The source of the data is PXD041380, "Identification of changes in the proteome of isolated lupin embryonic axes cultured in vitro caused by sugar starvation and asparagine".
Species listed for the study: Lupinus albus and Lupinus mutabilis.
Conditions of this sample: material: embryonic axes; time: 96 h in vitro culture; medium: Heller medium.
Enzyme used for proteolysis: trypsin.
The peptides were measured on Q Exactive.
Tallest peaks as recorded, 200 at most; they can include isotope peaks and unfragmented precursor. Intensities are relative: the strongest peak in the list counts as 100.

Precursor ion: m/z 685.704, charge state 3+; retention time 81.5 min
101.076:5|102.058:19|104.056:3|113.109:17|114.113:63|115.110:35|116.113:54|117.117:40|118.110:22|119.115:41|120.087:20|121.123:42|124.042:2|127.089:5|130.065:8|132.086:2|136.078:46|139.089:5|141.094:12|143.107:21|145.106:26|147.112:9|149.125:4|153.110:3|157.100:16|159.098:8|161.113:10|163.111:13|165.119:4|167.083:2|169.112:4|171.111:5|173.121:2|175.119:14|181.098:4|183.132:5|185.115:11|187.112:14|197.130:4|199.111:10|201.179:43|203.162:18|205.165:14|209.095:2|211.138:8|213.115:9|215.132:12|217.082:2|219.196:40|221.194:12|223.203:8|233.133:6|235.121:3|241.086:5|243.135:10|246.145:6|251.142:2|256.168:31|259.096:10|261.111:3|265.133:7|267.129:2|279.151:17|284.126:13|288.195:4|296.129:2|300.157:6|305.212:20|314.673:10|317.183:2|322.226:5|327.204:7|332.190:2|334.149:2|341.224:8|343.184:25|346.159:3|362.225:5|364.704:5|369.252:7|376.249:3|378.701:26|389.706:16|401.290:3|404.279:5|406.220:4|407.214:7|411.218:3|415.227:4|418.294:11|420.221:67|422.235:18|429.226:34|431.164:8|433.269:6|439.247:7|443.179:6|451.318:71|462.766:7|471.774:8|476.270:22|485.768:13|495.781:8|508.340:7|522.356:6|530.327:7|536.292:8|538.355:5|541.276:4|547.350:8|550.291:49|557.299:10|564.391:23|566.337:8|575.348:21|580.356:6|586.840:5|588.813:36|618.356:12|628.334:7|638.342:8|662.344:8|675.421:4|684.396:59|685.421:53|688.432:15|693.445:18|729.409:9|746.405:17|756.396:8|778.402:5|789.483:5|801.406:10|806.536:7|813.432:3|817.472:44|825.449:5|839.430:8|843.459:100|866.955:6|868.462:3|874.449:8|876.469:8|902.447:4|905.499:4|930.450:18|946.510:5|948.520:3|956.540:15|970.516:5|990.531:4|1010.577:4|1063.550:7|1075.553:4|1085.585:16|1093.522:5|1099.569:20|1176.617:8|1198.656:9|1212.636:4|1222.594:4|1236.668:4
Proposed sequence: [iTRAQ8plex]-DHAGATLEIPSEEIIR
Reliability: uncertain
Also possible: [iTRAQ8plex]-DHAGATLELPSEEILR - uncertain
Leucine and isoleucine cannot be told apart here.
Assigned peaks (first sequence): 113.109 = reporter, 114.113 = reporter, 115.110 = reporter, 116.113 = reporter, 117.117 = reporter, 118.110 = reporter, 119.115 = reporter, 175.119 = y1, 279.151 = b2++, 305.212 = whole tag, 314.673 = b3++, 343.184 = b4++, 364.704 = y6-H2O++, 378.701 = b5++, 401.290 = y3, 420.221 = b6-H2O++, 422.235 = y7++, 429.226 = b6++, 443.179 = internal-PSEE, 485.768 = b7++, 530.327 = y4, 550.291 = b8++, 557.299 = b2, 628.334 = b3, 746.405 = y6, 756.396 = b5, 825.449 = y7-H2O, 839.430 = b6-H2O, 843.459 = y7, 956.540 = y8, 1085.585 = y9, 1099.569 = b8